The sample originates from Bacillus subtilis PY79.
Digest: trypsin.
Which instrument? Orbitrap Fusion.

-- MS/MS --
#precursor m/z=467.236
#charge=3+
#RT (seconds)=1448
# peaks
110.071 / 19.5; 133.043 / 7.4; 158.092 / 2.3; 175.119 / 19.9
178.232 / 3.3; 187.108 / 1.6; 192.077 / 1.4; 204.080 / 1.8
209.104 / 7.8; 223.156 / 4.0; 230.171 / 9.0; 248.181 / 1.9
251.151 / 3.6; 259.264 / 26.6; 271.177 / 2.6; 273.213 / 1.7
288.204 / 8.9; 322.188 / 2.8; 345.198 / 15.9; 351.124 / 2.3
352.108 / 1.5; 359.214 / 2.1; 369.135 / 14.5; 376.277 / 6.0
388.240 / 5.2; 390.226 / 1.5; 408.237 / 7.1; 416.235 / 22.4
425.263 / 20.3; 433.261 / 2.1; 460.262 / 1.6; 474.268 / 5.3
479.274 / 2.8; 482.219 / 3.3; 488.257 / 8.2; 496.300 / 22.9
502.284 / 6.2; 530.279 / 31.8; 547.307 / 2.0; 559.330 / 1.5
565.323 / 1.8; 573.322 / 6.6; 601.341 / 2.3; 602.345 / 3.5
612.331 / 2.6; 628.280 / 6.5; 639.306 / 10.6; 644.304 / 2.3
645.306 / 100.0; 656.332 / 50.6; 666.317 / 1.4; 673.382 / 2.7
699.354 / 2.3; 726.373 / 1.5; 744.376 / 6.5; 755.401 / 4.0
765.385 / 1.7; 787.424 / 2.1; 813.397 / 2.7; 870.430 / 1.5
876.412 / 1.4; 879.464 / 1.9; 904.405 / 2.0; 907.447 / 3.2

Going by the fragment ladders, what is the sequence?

The 3+ precursor ion, m/z 467.236, has neutral mass 1398.686 Da.

Take water plus a proton (19.018) as the start and read the y series from the C-terminus:
y1 175.119: +156.101 = R
y2 288.204: +113.085 = L/I
y3 425.263: +137.059 = H
y4 496.300: +71.037 = A
y5 656.332: +160.032 = C(+57.02)
y6 755.401: +99.069 = V
y7 870.430: +115.029 = D
How far from the last y ion to MH+? 529.26 = residues not identified by this step

b ladder, read from the N-terminal end, beginning with a proton (1.007):
b1 345.198: +344.191 = D with the terminal +229.16
b2 416.235: +71.037 = A
b3 530.279: +114.044 = N
b4 645.306: +115.027 = D
b5 744.376: +99.070 = V
b6 904.405: +160.029 = C(+57.02)

With a calculated mass of 1398.688 Da, [TMT6plex]-DANDVC[Carbamidomethyl]AHIR is the matched peptide. The masses do not tell L from I, so that choice is not read from the ladders.

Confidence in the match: firm
Fragment ions: b4 (645.306), y5 (656.332), b3 (530.279), y4 (496.300), b2 (416.235), y3 (425.263), y1 (175.119), immonium H (110.071), b1 (345.198), int(C[Carbamidomethyl]AH) (369.135), y5-NH3 (639.306), intact tag (230.171), y2 (288.204), int(AH) (209.104), immonium C(cam) (133.043), y3-NH3 (408.237), b5 (744.376), b4-NH3 (628.280), a3 (502.284), a2 (388.240), int(HI-CO) (223.156), y6 (755.401), int(HI) (251.151), int(C[Carbamidomethyl]AHI) (482.219), int(AHI) (322.188), y4-NH3 (479.274), y2-NH3 (271.177), y1-NH3 (158.092), b6 (904.405), y7 (870.430), a6 (876.412)